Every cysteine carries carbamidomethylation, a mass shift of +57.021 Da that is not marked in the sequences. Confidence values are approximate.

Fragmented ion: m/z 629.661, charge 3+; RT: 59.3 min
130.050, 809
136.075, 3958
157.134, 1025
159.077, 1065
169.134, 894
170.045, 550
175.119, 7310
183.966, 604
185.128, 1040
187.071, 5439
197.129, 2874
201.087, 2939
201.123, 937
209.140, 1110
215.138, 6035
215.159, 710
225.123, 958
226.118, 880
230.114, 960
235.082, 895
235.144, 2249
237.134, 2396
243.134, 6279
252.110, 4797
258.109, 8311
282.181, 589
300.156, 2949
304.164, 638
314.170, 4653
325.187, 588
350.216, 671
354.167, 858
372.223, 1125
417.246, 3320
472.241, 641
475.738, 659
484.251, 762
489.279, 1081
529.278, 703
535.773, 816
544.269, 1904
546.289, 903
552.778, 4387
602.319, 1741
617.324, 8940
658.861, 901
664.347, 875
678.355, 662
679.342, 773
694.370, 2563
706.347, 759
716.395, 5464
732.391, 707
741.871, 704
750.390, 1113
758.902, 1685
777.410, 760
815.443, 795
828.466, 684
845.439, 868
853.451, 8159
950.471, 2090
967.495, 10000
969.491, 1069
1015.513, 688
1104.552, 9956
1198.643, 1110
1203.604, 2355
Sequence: AGELEALVHNHVAELER
P(correct): 99%
Share of listed intensity explained: 78%
Bond coverage: 14 of 16
From protein: Apolipoprotein A1/A4/E domain-containing protein (SAMN04488557_3734, A0A1I7NVF7)
Measured neutral mass: 1885.961 Da
Residues the ladder does not order: A1-E3
Fragment assignments: y1 +R = 175.119 | y2 +E = 304.164 | y3 +L = 417.246 | y4 +E = 546.289 | y5 +A = 617.324 | y6 +V = 716.395 | y7 +H = 853.451 | y8 +N = 967.495 | y8++ = 484.251 | y9 +H = 1104.552 | y9++ = 552.778 | y10++ +V = 602.319 | y11++ +L = 658.861 | y12++ +A = 694.370 | y13++ +E = 758.902 | y14++ +L = 815.443 | b3 +AGE = 258.109 | y5-H2O++ = 300.156 | y8-NH3 = 950.471 | y8-NH3++ = 475.738 | y9-NH3++ = 544.269 | y13-NH3++ = 750.390 | a3 = 230.114 | int. AL-CO = 157.134 | int. GE-CO = 159.077 | int. AL = 185.128 | int. GE = 187.071 | int. EA = 201.087 | int. VH-CO = 209.140 | int. EL-CO = 215.138 | int. EL-H2O = 225.123 | int. VH = 237.134 | int. EL = 243.134 | int. HN = 252.110 | int. LEA = 314.170

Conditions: The sample derives from Hyphomicrobium sp. MC8b. Experimental condition: strain: MC8b; material: cells; medium: mineral minimal medium; time: exponential phase; genome: PRJEB40967. Digestion of the proteins employed trypsin. The instrument in this experiment was Q Exactive HF.